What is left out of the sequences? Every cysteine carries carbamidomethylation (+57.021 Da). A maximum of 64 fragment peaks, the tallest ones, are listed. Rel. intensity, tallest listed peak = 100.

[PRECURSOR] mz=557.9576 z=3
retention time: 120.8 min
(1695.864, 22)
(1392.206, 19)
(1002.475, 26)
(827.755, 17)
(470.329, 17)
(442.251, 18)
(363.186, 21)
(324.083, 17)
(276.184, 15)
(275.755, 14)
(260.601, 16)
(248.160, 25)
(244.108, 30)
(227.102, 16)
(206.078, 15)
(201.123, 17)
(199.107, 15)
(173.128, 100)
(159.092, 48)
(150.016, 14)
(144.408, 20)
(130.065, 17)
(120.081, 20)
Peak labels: 248.16 (y2), 363.19 (y3), 1002.48 (y9), 201.12 (b2), 173.13 (a2), 199.11 (int PE-CO), 227.10 (int PE), 244.11 (int GW), 159.09 (immonium W)
Likeliest peptide: SIIGWLPENDAIDTK, 0.90
PTMs: none
Chemical formula: C75H118N18O25
Theoretical neutral mass: 1670.8516 Da
Mass error: -0.3 ppm
Matched intensity: 55%
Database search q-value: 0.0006
Taxon: Sparus aurata
Stretches of unproven order: S1-I2, I3-L6, P7-I12, T14-K15

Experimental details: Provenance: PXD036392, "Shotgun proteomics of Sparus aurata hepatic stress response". Sample species: Sparus aurata. Recorded for this sample: material: liver; trial: net handling; time: 45 days. The protein sample was treated with trypsin for digestion. The mass spectrometer was Q Exactive.